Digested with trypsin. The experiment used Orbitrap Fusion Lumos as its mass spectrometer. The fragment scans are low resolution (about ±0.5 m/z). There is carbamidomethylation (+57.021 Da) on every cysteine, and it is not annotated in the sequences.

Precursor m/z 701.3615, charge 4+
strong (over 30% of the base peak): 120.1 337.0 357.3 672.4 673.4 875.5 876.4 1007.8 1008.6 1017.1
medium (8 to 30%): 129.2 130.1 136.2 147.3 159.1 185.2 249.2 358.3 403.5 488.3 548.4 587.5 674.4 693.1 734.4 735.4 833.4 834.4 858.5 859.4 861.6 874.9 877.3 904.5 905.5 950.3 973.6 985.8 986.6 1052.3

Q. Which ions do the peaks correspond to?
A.
y1 +K: 147.3
y3 +PL: 357.3
y4 +M: 488.3
y6 +PS: 672.4
y6++: 337.0
y8 +SV: 858.5
y17++: 950.3
y18++ +A: 985.8
b4: 548.4
b5 +W: 734.4
b6 +V: 833.4
b7 +A: 904.5
b14++: 874.9
y1-H2O: 129.2
b17-H2O++: 1007.8
imm F: 120.1
imm W: 159.1
y3 M+1: 358.3
y6 M+1: 673.4
b5 M+1: 735.4
b6 M+1: 834.4

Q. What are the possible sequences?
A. ERFDWVAFDESRPLPVSVPSMPLK
Conf.: very strong, 99%

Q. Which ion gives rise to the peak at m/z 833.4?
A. It is b6 at m/z 833.4: the first 6 residues (ERFDWV), charge 1+.

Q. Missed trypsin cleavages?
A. Uncut after R2; total 1.

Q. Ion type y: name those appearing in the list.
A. y1, y3, y4, y6, y8, y17 and y18.

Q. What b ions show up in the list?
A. b4, b5, b6, b7 and b14.